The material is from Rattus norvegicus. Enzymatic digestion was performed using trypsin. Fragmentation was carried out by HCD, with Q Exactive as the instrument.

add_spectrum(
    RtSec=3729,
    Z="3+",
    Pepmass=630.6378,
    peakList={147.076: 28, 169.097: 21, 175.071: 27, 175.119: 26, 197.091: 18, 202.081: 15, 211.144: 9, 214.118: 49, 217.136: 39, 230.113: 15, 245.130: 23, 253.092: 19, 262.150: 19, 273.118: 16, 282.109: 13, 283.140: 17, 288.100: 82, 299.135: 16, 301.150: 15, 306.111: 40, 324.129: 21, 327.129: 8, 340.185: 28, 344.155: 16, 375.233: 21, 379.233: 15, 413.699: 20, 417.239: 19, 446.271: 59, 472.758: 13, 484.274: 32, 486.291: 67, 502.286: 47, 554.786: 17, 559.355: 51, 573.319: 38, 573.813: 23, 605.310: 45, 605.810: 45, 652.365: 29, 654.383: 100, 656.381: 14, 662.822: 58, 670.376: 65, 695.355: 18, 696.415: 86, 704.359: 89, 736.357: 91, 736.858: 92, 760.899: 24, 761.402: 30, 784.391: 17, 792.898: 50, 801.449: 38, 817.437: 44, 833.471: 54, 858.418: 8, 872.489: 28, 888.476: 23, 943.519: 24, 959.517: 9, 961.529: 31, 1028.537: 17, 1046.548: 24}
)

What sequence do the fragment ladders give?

The neutral mass of the precursor (m/z 630.6378, 3+) is 1888.892 Da.

Take water plus a proton (19.018) as the start and read the y series from the C-terminus:
y1 175.119: +156.101 = R
y2 262.150: +87.031 = S
y3 375.233: +113.083 = L/I
y4 446.271: +71.038 = A
y5 559.355: +113.084 = L/I
y6 696.415: +137.060 = H
y7 833.471: +137.056 = H
y8 961.529: +128.058 = Q
The last y ion falls 928.37 short of MH+, which corresponds to an unresolved gap

b series, read from the N-terminus, beginning at a proton (1.007):
b2 175.071: +174.064 = a gap that fits A + C, or S + S (order open)
b3 306.111: +131.040 = M

The complement of y 961.529 lies 623.27 from b 306.111: an unresolved gap

So far the sequence reads <gap 174.064>M<gap 623.27>QHHLALSR, with masses in place of the unread parts. L stands for leucine or isoleucine, which have the same mass.

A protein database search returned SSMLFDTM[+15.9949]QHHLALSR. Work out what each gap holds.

174.064 = SS (calculated 174.064)
623.27 = LFDTM[+15.9949] (calculated 623.262)
Whole peptide: calculated 1888.892 Da, measured 1888.892.

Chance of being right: 99%
Labelled peaks:
m/z 147.076: a(2)
m/z 175.071: b(2)
m/z 175.119: y(1)
m/z 217.136: int(ML-CO)
m/z 245.130: int(ML)
m/z 262.150: y(2)
m/z 288.100: b(3)-H2O
m/z 306.111: b(3)
m/z 375.233: y(3)
m/z 417.239: y(7)^2
m/z 446.271: y(4)
m/z 472.758: y(8)-NH3^2
m/z 554.786: y(9)^2
m/z 559.355: y(5)
m/z 605.310: y(10)^2
m/z 605.810: y(10)^2+i
m/z 662.822: y(11)^2
m/z 696.415: y(6)
m/z 704.359: y(12)-CH4SO^2
m/z 736.357: y(12)^2
m/z 736.858: y(12)^2+i
m/z 760.899: y(13)-CH4SO^2
m/z 761.402: y(13)-CH4SO^2+i
m/z 784.391: y(13)-NH3^2
m/z 792.898: y(13)^2
m/z 833.471: y(7)
m/z 858.418: y(14)^2
m/z 943.519: y(8)-H2O
m/z 961.529: y(8)